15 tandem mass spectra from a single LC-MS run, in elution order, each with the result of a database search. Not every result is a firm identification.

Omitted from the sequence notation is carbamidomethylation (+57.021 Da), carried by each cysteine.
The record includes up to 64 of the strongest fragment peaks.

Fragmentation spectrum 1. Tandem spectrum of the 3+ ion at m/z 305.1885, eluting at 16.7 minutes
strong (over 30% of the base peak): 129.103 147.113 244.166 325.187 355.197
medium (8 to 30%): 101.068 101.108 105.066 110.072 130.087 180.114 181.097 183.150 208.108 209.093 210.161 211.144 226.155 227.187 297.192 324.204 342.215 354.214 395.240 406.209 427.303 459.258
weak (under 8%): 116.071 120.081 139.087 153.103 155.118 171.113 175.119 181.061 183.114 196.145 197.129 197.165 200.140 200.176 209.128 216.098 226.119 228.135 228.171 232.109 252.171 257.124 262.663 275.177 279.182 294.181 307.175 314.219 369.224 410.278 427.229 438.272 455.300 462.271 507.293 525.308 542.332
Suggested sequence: KVNLSQPK - 0.99
Calculated mass: 912.5393 Da; Bonds covered: 6 of 7; Stretches of unproven order: K1-V2
Interpreted peaks:
147.113 → y1
244.166 → y2
459.258 → y4
228.171 → b2
342.215 → b3
455.300 → b4
542.332 → b5
129.103 → y1-H2O
130.087 → y1-NH3
226.155 → y2-H2O
354.214 → y3-H2O
355.197 → y3-NH3
210.161 → b2-H2O
211.144 → b2-NH3
324.204 → b3-H2O
325.187 → b3-NH3
438.272 → b4-NH3
525.308 → b5-NH3
262.663 → b5-H2O++
101.108 → a1
200.176 → a2
314.219 → a3
427.303 → a4
200.140 → int NL-CO
216.098 → int SQ
226.119 → int QP
228.135 → int NL

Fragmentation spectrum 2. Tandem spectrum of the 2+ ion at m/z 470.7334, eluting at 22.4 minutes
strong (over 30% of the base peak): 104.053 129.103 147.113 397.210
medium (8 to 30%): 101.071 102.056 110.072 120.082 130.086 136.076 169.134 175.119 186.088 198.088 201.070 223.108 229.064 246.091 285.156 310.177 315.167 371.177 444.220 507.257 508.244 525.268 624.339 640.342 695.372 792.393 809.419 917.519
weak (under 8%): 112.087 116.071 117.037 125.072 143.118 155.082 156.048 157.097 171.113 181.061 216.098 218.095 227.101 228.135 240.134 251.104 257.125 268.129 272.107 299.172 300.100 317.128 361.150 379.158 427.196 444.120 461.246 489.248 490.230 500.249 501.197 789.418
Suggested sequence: MNAVQSYK - 0.99
Calculated mass: 939.4484 Da; Bonds covered: 7 of 7; Stretches of unproven order: none
Interpreted peaks:
147.113 → y1
310.177 → y2
397.210 → y3
525.268 → y4
624.339 → y5
695.372 → y6
809.419 → y7
246.091 → b2
317.128 → b3
129.103 → y1-H2O
130.086 → y1-NH3
507.257 → y4-H2O
508.244 → y4-NH3
792.393 → y7-NH3
229.064 → b2-NH3
300.100 → b3-NH3
218.095 → a2
143.118 → int AV-CO
171.113 → int AV
186.088 → int NA
198.088 → int QS-H2O
216.098 → int QS
223.108 → int SY-CO
228.135 → int VQ
251.104 → int SY
285.156 → int NAV
299.172 → int AVQ
315.167 → int VQS
101.071 → immonium Q
104.053 → immonium M
136.076 → immonium Y

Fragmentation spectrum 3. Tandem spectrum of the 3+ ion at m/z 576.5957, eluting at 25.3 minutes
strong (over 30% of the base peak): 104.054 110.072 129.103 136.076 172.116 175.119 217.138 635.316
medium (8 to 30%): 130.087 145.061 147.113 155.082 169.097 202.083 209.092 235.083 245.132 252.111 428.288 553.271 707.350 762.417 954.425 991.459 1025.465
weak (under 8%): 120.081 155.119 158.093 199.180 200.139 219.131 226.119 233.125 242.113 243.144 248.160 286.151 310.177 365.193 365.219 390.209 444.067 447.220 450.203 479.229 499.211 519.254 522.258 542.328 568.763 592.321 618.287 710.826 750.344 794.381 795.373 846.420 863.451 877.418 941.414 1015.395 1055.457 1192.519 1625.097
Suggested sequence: MIINHNM(+15.99)SAM(+15.99)YSQR - 0.90
Calculated mass: 1726.7589 Da; Bonds covered: 4 of 13; Stretches of unproven order: M1-I2, I3-M10, S12-Q13
Interpreted peaks:
175.119 → y1
390.209 → y3
553.271 → y4
245.132 → b2
158.093 → y1-NH3
286.151 → y2-NH3
707.350 → y6-CH4SO
794.381 → y7-CH4SO
941.414 → y8-CH4SO
1055.457 → y9-CH4SO
1192.519 → y10-CH4SO
217.138 → a2
365.193 → int INH
104.054 → immonium M
110.072 → immonium H
136.076 → immonium Y
Likely also present: KAGFDPAYER/2 at m/z 577.29, with b2 200.139, b5 519.254, y5 635.316, y6 750.344, y8 954.425, y9 1025.465

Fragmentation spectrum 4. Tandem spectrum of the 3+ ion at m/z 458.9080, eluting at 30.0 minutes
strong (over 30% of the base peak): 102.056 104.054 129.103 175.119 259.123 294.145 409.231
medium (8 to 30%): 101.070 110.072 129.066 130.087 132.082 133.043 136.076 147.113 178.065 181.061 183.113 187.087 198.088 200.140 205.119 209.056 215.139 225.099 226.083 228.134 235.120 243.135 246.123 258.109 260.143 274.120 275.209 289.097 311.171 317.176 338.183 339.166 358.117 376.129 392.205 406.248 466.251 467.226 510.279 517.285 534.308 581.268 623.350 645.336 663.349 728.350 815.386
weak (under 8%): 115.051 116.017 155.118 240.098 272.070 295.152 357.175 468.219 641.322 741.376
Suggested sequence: QNLENLEQMKK - 0.99
Calculated mass: 1373.6973 Da; Bonds covered: 5 of 10; Stretches of unproven order: Q1-L6
Interpreted peaks:
147.113 → y1
275.209 → y2
406.248 → y3
534.308 → y4
663.349 → y5
129.103 → y1-H2O
130.087 → y1-NH3
517.285 → y4-NH3
645.336 → y5-H2O
225.099 → b2-H2O
226.083 → b2-NH3
338.183 → b3-H2O
339.166 → b3-NH3
467.226 → b4-H2O
581.268 → b5-H2O
101.070 → a1
357.175 → int NLE
102.056 → immonium E
104.054 → immonium M

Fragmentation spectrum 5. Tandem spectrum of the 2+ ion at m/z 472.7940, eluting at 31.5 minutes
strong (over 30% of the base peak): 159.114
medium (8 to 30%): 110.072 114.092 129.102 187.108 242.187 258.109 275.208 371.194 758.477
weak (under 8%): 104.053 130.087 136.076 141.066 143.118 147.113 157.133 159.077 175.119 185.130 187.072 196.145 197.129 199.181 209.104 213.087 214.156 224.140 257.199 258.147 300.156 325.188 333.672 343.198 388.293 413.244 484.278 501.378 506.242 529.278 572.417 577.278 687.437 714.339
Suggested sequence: SVADAILKK - 0.99
Calculated mass: 943.5702 Da; Bonds covered: 7 of 8; Stretches of unproven order: S1-V2
Interpreted peaks:
147.113 → y1
275.208 → y2
388.293 → y3
501.378 → y4
572.417 → y5
687.437 → y6
758.477 → y7
187.108 → b2
258.147 → b3
129.102 → y1-H2O
130.087 → y1-NH3
257.199 → y2-H2O
159.114 → a2
157.133 → int AI-CO
159.077 → int AD-CO
185.130 → int AI
187.072 → int AD
242.187 → int LK
258.109 → int ADA
300.156 → int DAI
371.194 → int ADAI
413.244 → int DAIL

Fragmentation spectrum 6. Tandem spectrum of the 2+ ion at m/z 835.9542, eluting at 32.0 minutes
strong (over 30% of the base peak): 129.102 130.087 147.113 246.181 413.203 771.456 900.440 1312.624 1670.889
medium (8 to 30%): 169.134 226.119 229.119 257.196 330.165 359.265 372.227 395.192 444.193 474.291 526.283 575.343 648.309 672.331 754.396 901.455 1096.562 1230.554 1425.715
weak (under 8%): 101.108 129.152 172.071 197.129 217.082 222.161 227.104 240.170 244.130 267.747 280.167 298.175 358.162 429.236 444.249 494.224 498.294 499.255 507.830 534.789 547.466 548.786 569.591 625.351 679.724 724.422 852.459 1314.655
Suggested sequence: KKDNGEVEPVTDLVK - 0.99
Calculated mass: 1669.8887 Da; Bonds covered: 10 of 14; Stretches of unproven order: N4-E6, V7-E8
Interpreted peaks:
147.113 → y1
246.181 → y2
359.265 → y3
474.291 → y4
575.343 → y5
771.456 → y7
257.196 → b2
372.227 → b3
672.331 → b6
900.440 → b8
499.255 → b9++
1096.562 → b10
548.786 → b10++
1312.624 → b12
1425.715 → b13
129.102 → y1-H2O
130.087 → y1-NH3
240.170 → b2-NH3
648.309 → b12-NH3++
754.396 → b14-NH3++
101.108 → a1
1670.889 → p
169.134 → int PV-CO
172.071 → int NG
197.129 → int PV
217.082 → int TD
227.104 → int EP
229.119 → int EV
244.130 → int KD
280.167 → int PVT-H2O
298.175 → int PVT
330.165 → int TDL
358.162 → int EVE
413.203 → int PVTD
429.236 → int VTDL
526.283 → int PVTDL
625.351 → int PVTDLV

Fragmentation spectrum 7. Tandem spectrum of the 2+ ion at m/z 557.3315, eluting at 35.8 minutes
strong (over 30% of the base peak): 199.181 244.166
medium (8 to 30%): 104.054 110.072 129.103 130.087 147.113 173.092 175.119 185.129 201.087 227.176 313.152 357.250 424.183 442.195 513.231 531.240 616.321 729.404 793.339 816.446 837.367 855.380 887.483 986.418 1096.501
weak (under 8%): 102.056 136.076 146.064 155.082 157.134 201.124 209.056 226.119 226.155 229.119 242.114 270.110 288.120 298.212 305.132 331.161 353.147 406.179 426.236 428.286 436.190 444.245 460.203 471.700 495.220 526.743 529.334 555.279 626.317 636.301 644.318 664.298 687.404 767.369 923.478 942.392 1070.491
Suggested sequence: IIAESATALPK - 0.99
Calculated mass: 1112.6441 Da; Bonds covered: 8 of 10; Stretches of unproven order: S5-A6
Interpreted peaks:
147.113 → y1
244.166 → y2
357.250 → y3
428.286 → y4
529.334 → y5
687.404 → y7
816.446 → y8
887.483 → y9
444.245 → y9++
227.176 → b2
298.212 → b3
129.103 → y1-H2O
130.087 → y1-NH3
226.155 → y2-H2O
199.181 → a2
270.110 → int AES-H2O
288.120 → int AES
331.161 → int SATA
102.056 → immonium E

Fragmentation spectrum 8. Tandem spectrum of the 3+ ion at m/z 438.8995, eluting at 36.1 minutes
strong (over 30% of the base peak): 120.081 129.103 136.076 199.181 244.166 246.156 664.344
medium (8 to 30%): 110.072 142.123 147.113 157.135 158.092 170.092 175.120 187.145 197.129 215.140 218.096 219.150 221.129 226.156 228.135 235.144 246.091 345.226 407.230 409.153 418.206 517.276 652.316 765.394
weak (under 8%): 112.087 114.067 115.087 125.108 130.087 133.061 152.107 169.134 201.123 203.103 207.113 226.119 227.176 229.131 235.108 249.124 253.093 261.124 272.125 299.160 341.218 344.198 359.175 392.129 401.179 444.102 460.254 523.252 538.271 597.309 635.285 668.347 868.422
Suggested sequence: LAYVEAAHDIGR - 0.90
Calculated mass: 1313.6728 Da; Bonds covered: 5 of 11; Stretches of unproven order: L1-A6, I10-G11
Interpreted peaks:
175.120 → y1
345.226 → y3
460.254 → y4
597.309 → y5
299.160 → y5++
668.347 → y6
158.092 → y1-NH3
157.135 → a2
110.072 → immonium H
112.087 → immonium R-NH3
136.076 → immonium Y
Likely also present: LTFVGDAR/2 at m/z 439.74, with b2 215.140, y2 246.156, y4 418.206, y5 517.276, y6 664.344, y7 765.394

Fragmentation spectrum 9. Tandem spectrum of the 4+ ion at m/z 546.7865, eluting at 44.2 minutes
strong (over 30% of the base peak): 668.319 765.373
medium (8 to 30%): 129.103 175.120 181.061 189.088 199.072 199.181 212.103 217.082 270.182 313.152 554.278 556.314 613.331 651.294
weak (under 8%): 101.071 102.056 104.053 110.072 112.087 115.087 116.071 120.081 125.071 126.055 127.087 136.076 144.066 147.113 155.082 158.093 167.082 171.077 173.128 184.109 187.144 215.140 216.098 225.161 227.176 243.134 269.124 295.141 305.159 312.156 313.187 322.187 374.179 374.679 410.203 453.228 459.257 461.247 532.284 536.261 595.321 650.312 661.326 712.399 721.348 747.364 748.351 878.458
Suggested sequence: IIEGELPKDEQSALEASAQR - 0.90
Calculated mass: 2183.1070 Da; Bonds covered: 5 of 19; Stretches of unproven order: E3-L14, S17-Q19
Interpreted peaks:
175.120 → y1
461.247 → y4
532.284 → y5
661.326 → y6
227.176 → b2
158.093 → y1-NH3
554.278 → b10-NH3++
199.181 → a2
101.071 → immonium Q
102.056 → immonium E
112.087 → immonium R-NH3
Likely also present: ESLPNTMFR/2 at m/z 547.77, with b2 217.082, y2 322.187, y3 453.228, y5 668.319, y6 765.373, y7 878.458

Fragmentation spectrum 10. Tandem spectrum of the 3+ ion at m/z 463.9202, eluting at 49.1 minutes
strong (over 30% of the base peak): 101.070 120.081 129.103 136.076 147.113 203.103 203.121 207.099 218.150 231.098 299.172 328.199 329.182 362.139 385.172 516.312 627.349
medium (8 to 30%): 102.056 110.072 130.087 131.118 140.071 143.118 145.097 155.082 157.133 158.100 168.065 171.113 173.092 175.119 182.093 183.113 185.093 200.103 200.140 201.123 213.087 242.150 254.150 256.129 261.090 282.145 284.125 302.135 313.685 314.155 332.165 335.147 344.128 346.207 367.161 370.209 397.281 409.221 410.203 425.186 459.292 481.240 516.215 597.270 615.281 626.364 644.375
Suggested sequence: TEMVTALQGLQAK - 0.99
Calculated mass: 1388.7334 Da; Bonds covered: 8 of 12; Stretches of unproven order: T1-E2, V4-L7
Interpreted peaks:
147.113 → y1
218.150 → y2
346.207 → y3
459.292 → y4
516.312 → y5
644.375 → y6
231.098 → b2
362.139 → b3
129.103 → y1-H2O
130.087 → y1-NH3
200.140 → y2-H2O
201.123 → y2-NH3
328.199 → y3-H2O
329.182 → y3-NH3
627.349 → y6-NH3
213.087 → b2-H2O
344.128 → b3-H2O
615.281 → b6-H2O
203.103 → a2
299.172 → int LQG
314.155 → int MVT-H2O
332.165 → int MVT
370.209 → int ALQG
101.070 → immonium Q
102.056 → immonium E

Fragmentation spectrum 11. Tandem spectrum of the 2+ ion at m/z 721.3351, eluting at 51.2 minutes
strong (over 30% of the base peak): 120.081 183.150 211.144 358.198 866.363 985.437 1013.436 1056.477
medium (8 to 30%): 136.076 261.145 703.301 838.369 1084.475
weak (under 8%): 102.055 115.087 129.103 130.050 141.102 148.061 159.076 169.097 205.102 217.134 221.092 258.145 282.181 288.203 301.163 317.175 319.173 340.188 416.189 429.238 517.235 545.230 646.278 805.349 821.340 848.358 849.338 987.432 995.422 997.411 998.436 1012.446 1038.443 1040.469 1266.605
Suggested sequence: SGRDETGYFAPLE - 0.99
Calculated mass: 1440.6521 Da; Bonds covered: 10 of 12; Stretches of unproven order: S1-R3
Interpreted peaks:
148.061 → y1
261.145 → y2
358.198 → y3
429.238 → y4
301.163 → b3
416.189 → b4
545.230 → b5
646.278 → b6
703.301 → b7
866.363 → b8
1013.436 → b9
1084.475 → b10
130.050 → y1-H2O
340.188 → y3-H2O
848.358 → b8-H2O
849.338 → b8-NH3
995.422 → b9-H2O
517.235 → a5
838.369 → a8
985.437 → a9
1056.477 → a10
141.102 → int AP-CO
159.076 → int TG
169.097 → int AP
183.150 → int PL-CO
211.144 → int PL
221.092 → int GY
282.181 → int APL
102.055 → immonium E
120.081 → immonium F
136.076 → immonium Y

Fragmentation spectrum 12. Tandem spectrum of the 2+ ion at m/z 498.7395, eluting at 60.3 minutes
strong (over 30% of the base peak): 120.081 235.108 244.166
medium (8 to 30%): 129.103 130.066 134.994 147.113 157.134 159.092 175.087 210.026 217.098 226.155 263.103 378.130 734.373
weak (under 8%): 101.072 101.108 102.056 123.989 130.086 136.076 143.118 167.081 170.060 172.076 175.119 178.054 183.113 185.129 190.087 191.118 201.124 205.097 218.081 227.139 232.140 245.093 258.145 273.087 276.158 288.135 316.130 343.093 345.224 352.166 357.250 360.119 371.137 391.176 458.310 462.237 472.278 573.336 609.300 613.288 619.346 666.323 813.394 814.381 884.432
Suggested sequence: DFDFDLPK - 0.99
Calculated mass: 995.4600 Da; Bonds covered: 6 of 7; Stretches of unproven order: D1-F2
Interpreted peaks:
147.113 → y1
244.166 → y2
357.250 → y3
472.278 → y4
619.346 → y5
734.373 → y6
263.103 → b2
378.130 → b3
129.103 → y1-H2O
130.086 → y1-NH3
226.155 → y2-H2O
227.139 → y2-NH3
245.093 → b2-H2O
360.119 → b3-H2O
235.108 → a2
101.108 → immonium K
120.081 → immonium F
Likely also present: IAFGFWEK/2 at m/z 499.26, with b2 185.129, y2 276.158, y3 462.237, y4 609.300, y5 666.323, y6 813.394, y7 884.432

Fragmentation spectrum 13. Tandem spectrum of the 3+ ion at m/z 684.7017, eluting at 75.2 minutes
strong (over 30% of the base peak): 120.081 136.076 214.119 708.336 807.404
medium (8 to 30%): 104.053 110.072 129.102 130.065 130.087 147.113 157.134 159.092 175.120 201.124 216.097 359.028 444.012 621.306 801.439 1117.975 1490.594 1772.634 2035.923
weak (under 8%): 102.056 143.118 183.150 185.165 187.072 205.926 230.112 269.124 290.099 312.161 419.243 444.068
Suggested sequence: VNLTGAFLTSQIVSSDMLR - 0.90
Calculated mass: 2051.0721 Da; Bonds covered: 6 of 18; Stretches of unproven order: V1-N2, L3-I12, S15-D16, M17-L18
Interpreted peaks:
175.120 → y1
419.243 → y3
621.306 → y5
708.336 → y6
807.404 → y7
214.119 → b2
216.097 → int SQ
230.112 → int TGA
290.099 → int SSD
104.053 → immonium M
120.081 → immonium F

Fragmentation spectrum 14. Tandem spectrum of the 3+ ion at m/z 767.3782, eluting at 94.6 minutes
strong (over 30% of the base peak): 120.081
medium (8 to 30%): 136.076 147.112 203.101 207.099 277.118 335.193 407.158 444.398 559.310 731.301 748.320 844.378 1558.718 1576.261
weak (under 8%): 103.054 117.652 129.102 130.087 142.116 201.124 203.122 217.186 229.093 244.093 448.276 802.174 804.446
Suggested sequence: QDYINNLFEMVEDLQLSTK - 0.90
Calculated mass: 2299.1042 Da; Bonds covered: 7 of 18; Stretches of unproven order: Q1-D2, I4-N6, L7-E12, D13-Q15, S17-T18
Interpreted peaks:
147.112 → y1
335.193 → y3
448.276 → y4
804.446 → y7
244.093 → b2
407.158 → b3
748.320 → b6
129.102 → y1-H2O
130.087 → y1-NH3
559.310 → y5-NH3
731.301 → b6-NH3
844.378 → b7-NH3
201.124 → int LS
229.093 → int NN
277.118 → int FE
120.081 → immonium F
136.076 → immonium Y

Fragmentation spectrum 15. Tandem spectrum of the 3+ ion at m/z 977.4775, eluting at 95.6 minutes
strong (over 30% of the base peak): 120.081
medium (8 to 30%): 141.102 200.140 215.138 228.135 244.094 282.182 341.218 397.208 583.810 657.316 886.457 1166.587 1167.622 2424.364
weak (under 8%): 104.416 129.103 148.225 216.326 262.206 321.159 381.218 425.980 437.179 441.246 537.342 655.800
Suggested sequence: NLLTLENEGADNFFGEPALDLTDFFK - 0.60
Interpreted peaks:
441.246 → y3
657.316 → y5
1166.587 → y10
583.810 → y10++
228.135 → b2
341.218 → b3
129.103 → y1-H2O
537.342 → b5-H2O
200.140 → a2
215.138 → int LT
244.094 → int EN
282.182 → int PAL
397.208 → int PALD
120.081 → immonium F

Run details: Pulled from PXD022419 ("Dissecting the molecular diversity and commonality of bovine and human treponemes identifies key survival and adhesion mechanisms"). Sample details: material: cell pellet. Cleavage enzyme: trypsin. Run on Q Exactive.